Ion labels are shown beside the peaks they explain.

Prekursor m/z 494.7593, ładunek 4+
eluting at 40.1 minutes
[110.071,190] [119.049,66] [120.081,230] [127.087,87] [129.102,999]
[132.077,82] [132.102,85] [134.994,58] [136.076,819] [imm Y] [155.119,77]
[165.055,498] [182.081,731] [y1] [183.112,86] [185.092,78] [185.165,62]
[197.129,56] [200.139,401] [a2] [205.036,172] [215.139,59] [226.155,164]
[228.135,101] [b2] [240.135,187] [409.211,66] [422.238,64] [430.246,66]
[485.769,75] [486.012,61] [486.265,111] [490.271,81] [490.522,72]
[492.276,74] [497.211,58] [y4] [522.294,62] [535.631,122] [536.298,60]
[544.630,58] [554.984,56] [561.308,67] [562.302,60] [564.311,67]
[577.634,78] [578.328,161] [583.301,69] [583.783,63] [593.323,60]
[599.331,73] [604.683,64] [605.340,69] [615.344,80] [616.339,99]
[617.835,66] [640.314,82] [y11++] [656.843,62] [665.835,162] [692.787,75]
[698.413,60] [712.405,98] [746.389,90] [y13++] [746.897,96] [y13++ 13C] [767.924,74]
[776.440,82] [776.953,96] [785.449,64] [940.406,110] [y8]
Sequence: NLEKIVNPKGEEKPSMY (90%)
Modifications: none; Chemical formula: C87H142N22O28S; Matched intensity: 29%; Organism: Homo sapiens; Measured neutral mass: 1975.008 Da; Order not fixed by the main ion series: N1-L2, E3-K4, I5-V6, N7-K9, G10-K13, P14-M16

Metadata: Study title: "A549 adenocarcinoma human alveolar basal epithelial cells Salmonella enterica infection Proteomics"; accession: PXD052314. The study's record names Escherichia coli and Homo sapiens. Which protease was used? None; the peptides were measured undigested. The measurements used Orbitrap Exploris 480 as the mass spectrometer and HCD for fragmentation.